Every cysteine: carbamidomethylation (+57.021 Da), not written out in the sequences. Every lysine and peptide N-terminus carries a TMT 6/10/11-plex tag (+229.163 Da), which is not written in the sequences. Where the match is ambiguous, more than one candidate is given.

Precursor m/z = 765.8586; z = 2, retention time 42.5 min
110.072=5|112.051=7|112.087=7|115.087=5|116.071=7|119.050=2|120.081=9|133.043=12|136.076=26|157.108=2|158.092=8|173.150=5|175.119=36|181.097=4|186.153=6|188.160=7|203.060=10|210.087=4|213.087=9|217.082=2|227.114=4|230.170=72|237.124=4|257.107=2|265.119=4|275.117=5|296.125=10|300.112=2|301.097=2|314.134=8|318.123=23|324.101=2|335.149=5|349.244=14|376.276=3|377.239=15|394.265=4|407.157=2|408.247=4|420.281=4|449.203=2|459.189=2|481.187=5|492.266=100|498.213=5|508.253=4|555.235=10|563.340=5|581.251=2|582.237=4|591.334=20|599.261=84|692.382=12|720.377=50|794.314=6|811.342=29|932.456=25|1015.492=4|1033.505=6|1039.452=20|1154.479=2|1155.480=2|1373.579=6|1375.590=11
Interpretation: FDVEPDTYCR - 99%
Mods: only the fixed ones
Explained intensity: 84%
Cleavages seen: 8 of 9
Protein: Procollagen C-endopeptidase enhancer 1 (Pcolce, Q61398)
Location: 204-213
Protein's organism: Mus musculus
Order not shown by the fragments: P5-D6
Explained peaks: 175.119 = y1; 335.149 = y2; 498.213 = y3; 599.261 = y4; 811.342 = y6; 1039.452 = y8; 1154.479 = y9; 377.239 = b1; 492.266 = b2; 591.334 = b3; 720.377 = b4; 932.456 = b6; 1033.505 = b7; 157.108 = y1-H2O; 158.092 = y1-NH3; 318.123 = y2-NH3; 481.187 = y3-NH3; 581.251 = y4-H2O; 582.237 = y4-NH3; 794.314 = y6-NH3; 1015.492 = b7-H2O; 349.244 = a1; 563.340 = a3; 692.382 = a4; 213.087 = int(PD); 217.082 = int(DT); 237.124 = int(TY-CO); 265.119 = int(TY); 296.125 = int(PDT-H2O); 314.134 = int(PDT); 324.101 = int(YC); 112.087 = Imm-R-NH3; 120.081 = Imm-F; 133.043 = Imm-C(cam); 136.076 = Imm-Y; 230.170 = cleaved tag; 1155.480 = y9 isotope

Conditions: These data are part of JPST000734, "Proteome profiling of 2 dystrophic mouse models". This one is from Mus musculus. Sample details: strain: C57BL/6 background; material: tibialis anterior muscle; health: mixed: healthy and Duchenne muscular dystrophy models; multiplexed genotypes: wild type, mdx, mdx52 (3 mice each); fraction: IEF fraction 13. The digestion used trypsin. Instrument and fragmentation method: Q Exactive, HCD.